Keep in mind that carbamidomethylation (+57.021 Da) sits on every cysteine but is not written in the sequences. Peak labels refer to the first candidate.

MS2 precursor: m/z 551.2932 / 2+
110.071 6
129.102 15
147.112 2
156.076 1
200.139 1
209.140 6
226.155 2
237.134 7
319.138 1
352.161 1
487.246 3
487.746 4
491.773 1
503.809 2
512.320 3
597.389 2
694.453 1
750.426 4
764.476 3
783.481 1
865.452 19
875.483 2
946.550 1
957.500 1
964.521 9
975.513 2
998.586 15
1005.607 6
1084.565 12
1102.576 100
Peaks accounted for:
Imm-H: 110.071
y(1)-H2O: 129.102
y(1): 147.112
a(2): 209.140
b(2): 237.134
b(3): 352.161
y(6): 750.426
y(7): 865.452
y(8): 964.521
Likeliest peptide: HVDNGIRYK
Estimated confidence: near certain, 99%
Modifications: none
Elemental formula: C48H76N16O14
Theoretical neutral mass: 1100.5727 Da
Error: -0.8 ppm
Intensity explained: 29%
Backbone bonds with an ion: 4 of 8
From protein: tRNA wybutosine-synthesizing protein 2 homolog (TRMT12, Q53H54)
Location: 201-209
Organism: Homo sapiens
Neutral mass: 1100.572 Da
Order not fixed by the main ion series: N4-Y8

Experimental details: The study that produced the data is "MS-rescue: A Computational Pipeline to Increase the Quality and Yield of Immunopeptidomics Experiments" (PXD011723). The sample was obtained from Homo sapiens. Digestion: none; peptides measured without protease treatment. The instrument was Orbitrap Fusion Lumos.